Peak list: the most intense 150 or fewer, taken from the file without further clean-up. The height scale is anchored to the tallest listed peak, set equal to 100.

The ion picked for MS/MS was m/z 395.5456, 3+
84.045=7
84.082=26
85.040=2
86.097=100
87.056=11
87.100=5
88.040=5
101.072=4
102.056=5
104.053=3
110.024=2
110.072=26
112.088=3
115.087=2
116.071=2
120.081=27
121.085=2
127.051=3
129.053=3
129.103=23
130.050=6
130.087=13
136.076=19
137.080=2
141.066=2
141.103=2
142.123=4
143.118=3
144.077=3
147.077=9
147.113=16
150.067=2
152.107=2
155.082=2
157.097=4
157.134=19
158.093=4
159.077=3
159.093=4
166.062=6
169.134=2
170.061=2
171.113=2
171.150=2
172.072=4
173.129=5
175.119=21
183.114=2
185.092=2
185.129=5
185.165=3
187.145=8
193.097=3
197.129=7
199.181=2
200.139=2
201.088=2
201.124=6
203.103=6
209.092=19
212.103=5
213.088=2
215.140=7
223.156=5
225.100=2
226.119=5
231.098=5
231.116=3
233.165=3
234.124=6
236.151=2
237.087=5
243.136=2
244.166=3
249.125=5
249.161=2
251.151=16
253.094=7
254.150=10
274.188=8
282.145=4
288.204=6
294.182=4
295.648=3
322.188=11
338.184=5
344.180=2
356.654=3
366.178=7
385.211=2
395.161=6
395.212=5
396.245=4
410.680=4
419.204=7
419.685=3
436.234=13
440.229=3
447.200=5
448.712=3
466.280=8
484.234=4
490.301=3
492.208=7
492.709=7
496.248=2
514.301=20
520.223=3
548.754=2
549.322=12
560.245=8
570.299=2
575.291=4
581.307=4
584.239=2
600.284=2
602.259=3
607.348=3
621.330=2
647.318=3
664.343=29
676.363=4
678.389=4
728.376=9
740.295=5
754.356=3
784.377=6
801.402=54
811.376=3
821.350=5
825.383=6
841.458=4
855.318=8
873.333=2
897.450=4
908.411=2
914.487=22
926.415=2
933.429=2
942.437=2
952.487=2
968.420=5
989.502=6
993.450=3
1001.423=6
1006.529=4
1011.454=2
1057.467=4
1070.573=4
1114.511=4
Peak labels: imm L/I (86.097), a1 (87.056), imm L/I M+1 (87.100), imm D (88.040), imm H (110.072), imm R-NH3 (112.088), imm F (120.081), imm F M+1 (121.085), int(GV-CO) (129.103), a2 (144.077), int(GV) (157.097), y1-NH3 (158.093), b2 (172.072), y1 (175.119), int(LH-CO) (223.156), int(HD-CO) (225.100), int(LH) (251.151), int(HD) (253.094), y2 (322.188), int(LHD) (366.178), y3-NH3 (419.204), y3 (436.234), y4 (549.322), y5-NH3 (647.318), y5 (664.343), y6-NH3 (784.377), y6 (801.402), y7 (914.487), y9 (1070.573)
Top candidate: NGVLHDLNFR, 0.99
Elemental formula: C52H81N17O15
Calculated mass: 1183.6098 Da
Mass error: +4.4 ppm
Intensity explained: 43%
Cleavages seen: 9 of 9
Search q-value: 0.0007
Source protein: Biotin carboxylase (SMACR_09567, A0A8S8ZG96)
Residues whose order the peaks leave open: none

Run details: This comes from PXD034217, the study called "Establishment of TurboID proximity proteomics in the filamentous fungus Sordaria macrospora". Species sampled: Sordaria macrospora. Sample conditions: material: mycelium; medium: Sordaria Westergaard's medium with 50 nM biotin and 40 mg/L arginine; time: 4 days growth; treatment: biotin boost 10 µM, 30 min; extract: biotin affinity purification (Strep-Tactin). Protease: trypsin. Instrument | Q Exactive HF. Where isotope peaks gave a fragment's charge, it was converted to its singly charged m/z.